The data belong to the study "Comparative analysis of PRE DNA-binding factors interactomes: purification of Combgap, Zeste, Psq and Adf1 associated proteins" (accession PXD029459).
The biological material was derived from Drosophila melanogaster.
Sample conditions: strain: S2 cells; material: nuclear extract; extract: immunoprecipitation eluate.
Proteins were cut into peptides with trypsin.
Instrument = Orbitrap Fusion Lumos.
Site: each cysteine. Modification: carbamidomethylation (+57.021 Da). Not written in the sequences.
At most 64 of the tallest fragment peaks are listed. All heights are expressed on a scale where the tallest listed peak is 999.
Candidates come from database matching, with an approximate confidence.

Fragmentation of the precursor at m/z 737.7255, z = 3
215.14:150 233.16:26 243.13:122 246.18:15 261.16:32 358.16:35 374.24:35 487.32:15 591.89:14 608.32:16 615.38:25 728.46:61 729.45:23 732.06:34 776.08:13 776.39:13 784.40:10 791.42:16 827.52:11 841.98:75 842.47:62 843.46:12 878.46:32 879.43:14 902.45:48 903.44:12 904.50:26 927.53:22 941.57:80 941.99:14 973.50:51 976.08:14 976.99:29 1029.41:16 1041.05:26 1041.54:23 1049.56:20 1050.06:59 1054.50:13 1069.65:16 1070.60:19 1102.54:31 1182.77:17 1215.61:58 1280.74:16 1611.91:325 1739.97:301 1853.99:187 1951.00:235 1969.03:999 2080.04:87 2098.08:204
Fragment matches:
m/z 246.18: y2 +VK
m/z 374.24: y3 +Q
m/z 487.32: y4 +L
m/z 615.38: y5 +Q
m/z 728.46: y6 +L
m/z 827.52: y7 +V
m/z 941.57: y8 +N
m/z 1182.77: y10 +IK
m/z 591.89: y10++
m/z 1611.91: y14
m/z 841.98: y15++ +A
m/z 1739.97: y16 +G
m/z 1853.99: y17 +N
m/z 1969.03: y18 +D
m/z 2098.08: y19 +E
m/z 1049.56: y19++
m/z 243.13: b2 +LE
m/z 358.16: b3 +D
m/z 1029.41: b10
m/z 1280.74: y11-NH3
m/z 1951.00: y18-H2O
m/z 2080.04: y19-H2O
m/z 215.14: a2
m/z 732.06: precursor-NH3+++
Putative peptide: LEDNGAGQEDIKNVLQLQVK
Certainty: firm, 99%
Competing matches: none found
Formula: C94H159N27O34
Error: +0.2 ppm
Explained intensity: 81%
Bonds covered: 14 of 19
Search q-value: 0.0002
Protein: Uncharacterized protein, isoform C (Dmel\CG17233, Q9VWA0)
Position in protein: 394-413
Observed mass: 2210.155 Da